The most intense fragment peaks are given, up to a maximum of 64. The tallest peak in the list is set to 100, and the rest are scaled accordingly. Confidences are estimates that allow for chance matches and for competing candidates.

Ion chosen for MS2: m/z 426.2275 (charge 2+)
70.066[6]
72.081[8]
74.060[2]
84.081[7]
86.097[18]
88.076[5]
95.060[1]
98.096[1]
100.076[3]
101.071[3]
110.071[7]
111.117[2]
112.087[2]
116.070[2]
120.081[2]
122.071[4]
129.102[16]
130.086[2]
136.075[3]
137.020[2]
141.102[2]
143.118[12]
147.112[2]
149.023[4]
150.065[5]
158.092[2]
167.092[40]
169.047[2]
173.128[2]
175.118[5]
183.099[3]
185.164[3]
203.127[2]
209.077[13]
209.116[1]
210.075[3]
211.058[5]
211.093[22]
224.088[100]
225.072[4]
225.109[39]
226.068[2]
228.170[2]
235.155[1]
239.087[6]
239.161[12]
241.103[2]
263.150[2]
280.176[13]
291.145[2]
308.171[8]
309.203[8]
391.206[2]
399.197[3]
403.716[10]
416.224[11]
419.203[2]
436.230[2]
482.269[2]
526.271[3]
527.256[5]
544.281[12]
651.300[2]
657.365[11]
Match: (+57.02)-HLQPSGR
Est. probability: 45%
Alternatives: H(+57.02)LQPSGR [40%]
The peaks do not settle the modification site.
Labelled peaks (first sequence): y1 175.118; y4 416.224; y5 544.281; y6 657.365; b2 308.171; b3 436.230; y1-NH3 158.092; y4-NH3 399.197; y5-H2O 526.271; y5-NH3 527.256; b3-NH3 419.203; a1 167.092; a2 280.176; imm. P 70.066; imm. L/I 86.097; imm. Q 101.071; imm. H 110.071; imm. R-NH3 112.087

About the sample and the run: Protease: trypsin. Dissociation method: HCD.